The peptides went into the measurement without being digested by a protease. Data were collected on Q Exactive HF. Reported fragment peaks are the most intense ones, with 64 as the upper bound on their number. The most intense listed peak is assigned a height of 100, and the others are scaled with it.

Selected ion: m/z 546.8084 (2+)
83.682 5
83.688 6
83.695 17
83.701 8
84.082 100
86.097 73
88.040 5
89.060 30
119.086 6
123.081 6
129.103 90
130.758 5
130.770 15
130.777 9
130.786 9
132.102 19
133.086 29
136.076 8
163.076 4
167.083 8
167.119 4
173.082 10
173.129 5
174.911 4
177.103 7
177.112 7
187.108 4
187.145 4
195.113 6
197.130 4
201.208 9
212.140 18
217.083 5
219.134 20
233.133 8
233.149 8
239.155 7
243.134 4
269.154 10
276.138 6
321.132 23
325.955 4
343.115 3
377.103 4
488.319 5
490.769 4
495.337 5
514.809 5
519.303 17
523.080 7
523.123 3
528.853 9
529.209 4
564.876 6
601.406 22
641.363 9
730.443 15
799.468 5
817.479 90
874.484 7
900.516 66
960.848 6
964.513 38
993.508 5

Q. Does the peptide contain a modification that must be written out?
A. Yes. Modification(s): oxidation on M2.

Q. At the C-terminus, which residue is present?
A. Residue: leucine or isoleucine (L/I).

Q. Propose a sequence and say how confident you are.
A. KM(+15.99)SELRVTL
ID confidence: firm, 99%

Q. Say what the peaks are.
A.
imm. K-NH3 84.082
imm. L/I 86.097
y1 132.102
b2-CH4SO 212.140
y2 233.149
b2 276.138
y4 488.319
prec-CH4SO^2 514.809
y5 601.406
y6 730.443
y7-H2O 799.468
y7 817.479
y8-CH4SO 900.516
y8 964.513

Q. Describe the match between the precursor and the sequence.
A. Compared with the calculated m/z (546.8077), the error amounts to +1.2 ppm.

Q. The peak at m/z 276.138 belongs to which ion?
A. The peak at m/z 276.138 is b2: the first 2 residues (KM), charge 1+.